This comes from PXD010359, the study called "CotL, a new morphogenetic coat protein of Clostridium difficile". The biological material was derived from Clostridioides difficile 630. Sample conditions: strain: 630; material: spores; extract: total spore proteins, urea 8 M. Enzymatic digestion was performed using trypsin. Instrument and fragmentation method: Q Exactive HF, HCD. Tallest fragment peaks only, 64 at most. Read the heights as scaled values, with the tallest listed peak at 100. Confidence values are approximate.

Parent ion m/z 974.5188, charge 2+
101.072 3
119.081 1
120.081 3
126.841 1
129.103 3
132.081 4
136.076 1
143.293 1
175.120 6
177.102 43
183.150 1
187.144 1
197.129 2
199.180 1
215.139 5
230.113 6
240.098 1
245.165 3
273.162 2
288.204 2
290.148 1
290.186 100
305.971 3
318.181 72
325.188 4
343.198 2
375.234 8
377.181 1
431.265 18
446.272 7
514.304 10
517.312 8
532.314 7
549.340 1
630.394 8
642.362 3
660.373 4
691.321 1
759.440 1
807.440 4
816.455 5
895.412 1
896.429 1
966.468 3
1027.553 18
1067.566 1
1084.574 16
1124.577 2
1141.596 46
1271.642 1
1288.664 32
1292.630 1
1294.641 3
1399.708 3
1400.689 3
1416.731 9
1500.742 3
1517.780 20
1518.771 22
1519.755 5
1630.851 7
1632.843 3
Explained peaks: 175.120 (y1), 288.204 (y2), 375.234 (y3), 446.272 (y4), 517.312 (y5), 630.394 (y6), 759.440 (y7), 816.455 (y8), 1027.553 (y10), 1084.574 (y11), 1141.596 (y12), 1288.664 (y13), 1416.731 (y14), 1517.780 (y15), 1630.851 (y16), 318.181 (b2), 431.265 (b3), 532.314 (b4), 660.373 (b5), 807.440 (b6), 1124.577 (y12-17), 1271.642 (y13-17), 1399.708 (y14-17), 1500.742 (y15-17), 514.304 (b4-18), 642.362 (b5-18), 177.102 (a1), 290.186 (a2), 187.144 (int IT-28), 197.129 (int IT-18), 215.139 (int IT), 230.113 (int TQ), 325.188 (int ITQ-18), 343.198 (int ITQ), 377.181 (int TQF), 101.072 (immonium Q), 120.081 (immonium F), 1518.771 (y15 iso1)
Assignment: [Carbamidomethyl]-FLITQFGGPNGELAASLR
Reliability: 70%
Alternatives: another sequence or form - 30%